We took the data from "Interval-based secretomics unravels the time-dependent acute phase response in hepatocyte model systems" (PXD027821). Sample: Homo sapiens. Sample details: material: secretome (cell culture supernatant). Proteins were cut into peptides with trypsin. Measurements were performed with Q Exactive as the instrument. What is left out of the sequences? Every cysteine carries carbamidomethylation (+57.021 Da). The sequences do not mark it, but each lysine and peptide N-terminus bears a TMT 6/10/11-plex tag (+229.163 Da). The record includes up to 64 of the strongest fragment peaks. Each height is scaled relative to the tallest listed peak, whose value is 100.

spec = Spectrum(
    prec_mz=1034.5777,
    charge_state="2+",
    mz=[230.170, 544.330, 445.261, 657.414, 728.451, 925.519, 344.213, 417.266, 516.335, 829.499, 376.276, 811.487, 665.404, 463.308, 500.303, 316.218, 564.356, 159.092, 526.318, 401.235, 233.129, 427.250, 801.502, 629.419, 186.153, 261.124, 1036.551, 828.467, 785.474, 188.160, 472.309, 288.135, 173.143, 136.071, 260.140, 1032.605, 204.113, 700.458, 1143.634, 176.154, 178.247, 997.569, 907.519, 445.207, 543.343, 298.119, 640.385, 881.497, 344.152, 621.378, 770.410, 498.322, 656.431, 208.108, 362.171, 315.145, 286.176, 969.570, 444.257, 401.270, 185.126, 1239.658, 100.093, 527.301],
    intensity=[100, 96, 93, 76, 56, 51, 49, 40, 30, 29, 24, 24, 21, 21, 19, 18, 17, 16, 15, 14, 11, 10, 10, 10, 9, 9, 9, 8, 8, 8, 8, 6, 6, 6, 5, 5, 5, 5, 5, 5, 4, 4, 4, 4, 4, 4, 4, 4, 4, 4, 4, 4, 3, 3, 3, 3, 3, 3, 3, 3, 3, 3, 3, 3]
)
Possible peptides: {"NTVLATWQPYTTSK": "firm"}
Mods: only the fixed ones; Error: +0.1 ppm; Share of listed intensity explained: 85%; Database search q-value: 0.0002; Source protein: Eukaryotic translation initiation factor 2A (EIF2A, Q9BY44); Protein positions: 87-100; Taxon: Homo sapiens
Labelled peaks: 159.092 W immonium; 230.170 intact tag; 233.129 internal PY-CO; 260.140 internal TW-CO; 261.124 internal PY; 286.176 internal LAT; 288.135 internal TW; 315.145 internal WQ; 316.218 a1; 344.213 b1; 362.171 internal PYT; 376.276 y1; 417.266 a2; 427.250 b2-H2O; 445.261 b2; 463.308 y2; 516.335 a3; 526.318 b3-H2O; 544.330 b3; 564.356 y3; 629.419 a4; 640.385 b4-NH3; 657.414 b4; 665.404 y4; 700.458 a5; 728.451 b5; 801.502 a6; 811.487 b6-H2O; 828.467 y5; 829.499 b6; 925.519 y6; 997.569 b7-H2O; 1036.551 y7-NH3; 1143.634 b8; 1239.658 y8